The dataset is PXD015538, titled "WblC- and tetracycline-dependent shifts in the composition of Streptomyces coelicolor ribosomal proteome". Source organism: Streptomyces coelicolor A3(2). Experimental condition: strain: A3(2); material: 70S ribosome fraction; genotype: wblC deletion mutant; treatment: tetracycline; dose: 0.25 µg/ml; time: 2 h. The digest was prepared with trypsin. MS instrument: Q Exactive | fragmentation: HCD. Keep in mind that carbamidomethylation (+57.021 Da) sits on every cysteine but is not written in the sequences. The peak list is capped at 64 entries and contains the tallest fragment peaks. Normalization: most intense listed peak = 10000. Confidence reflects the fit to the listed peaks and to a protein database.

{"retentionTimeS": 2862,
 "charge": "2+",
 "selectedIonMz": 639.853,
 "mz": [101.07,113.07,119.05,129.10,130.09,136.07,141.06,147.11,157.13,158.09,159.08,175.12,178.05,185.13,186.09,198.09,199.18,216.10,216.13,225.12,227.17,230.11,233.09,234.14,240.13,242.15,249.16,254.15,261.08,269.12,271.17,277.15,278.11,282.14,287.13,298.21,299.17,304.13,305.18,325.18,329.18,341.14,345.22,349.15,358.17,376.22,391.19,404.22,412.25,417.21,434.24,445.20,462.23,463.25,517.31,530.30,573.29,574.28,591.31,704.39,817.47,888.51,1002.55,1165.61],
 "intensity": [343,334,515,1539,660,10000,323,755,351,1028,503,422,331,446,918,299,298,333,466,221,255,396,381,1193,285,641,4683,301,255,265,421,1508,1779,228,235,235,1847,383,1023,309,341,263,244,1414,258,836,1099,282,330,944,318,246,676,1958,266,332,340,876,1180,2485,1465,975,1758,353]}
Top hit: IYNALLQSAASK
Chance of being right: 99%
Alternative assignments: none found
Modifications: none
Formula: C57H95N15O18
Backbone bonds with an ion: 11 of 11
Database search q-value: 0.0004
Source protein: ATP synthase gamma chain (atpG, Q9K4D4)
Taxon: Streptomyces coelicolor
Precursor neutral mass: 1277.691 Da
Residues whose order the peaks leave open: none
Identified fragments: imm Q at 101.07; y1-H2O at 129.10; y1-NH3 at 130.09; imm Y at 136.07; internal-SA-H2O at 141.06; y1 at 147.11; internal-AL-CO at 157.13; internal-NA-CO at 158.09; internal-SA at 159.08; internal-AL at 185.13; internal-NA at 186.09; internal-QS-H2O at 198.09; internal-LL-CO at 199.18; internal-QS at 216.10; y2-H2O at 216.13; internal-LL at 227.17; internal-SAA at 230.11; y2 at 234.14; internal-LQ at 242.15; a2 at 249.16; internal-QSA-H2O at 269.12; b2 at 277.15; internal-YN at 278.11; internal-QSA at 287.13; internal-ALL at 298.21; internal-NAL at 299.17; y3 at 305.18; internal-LQS at 329.18; internal-YNA at 349.15; internal-QSAA at 358.17; y4 at 376.22; b3 at 391.19; internal-NALL at 412.25; a4 at 434.24; b4-NH3 at 445.20; b4 at 462.23; y5 at 463.25; y6-H2O at 573.29; y6-NH3 at 574.28; y6 at 591.31; y7 at 704.39; y8 at 817.47; y9 at 888.51; y10 at 1002.55; y11 at 1165.61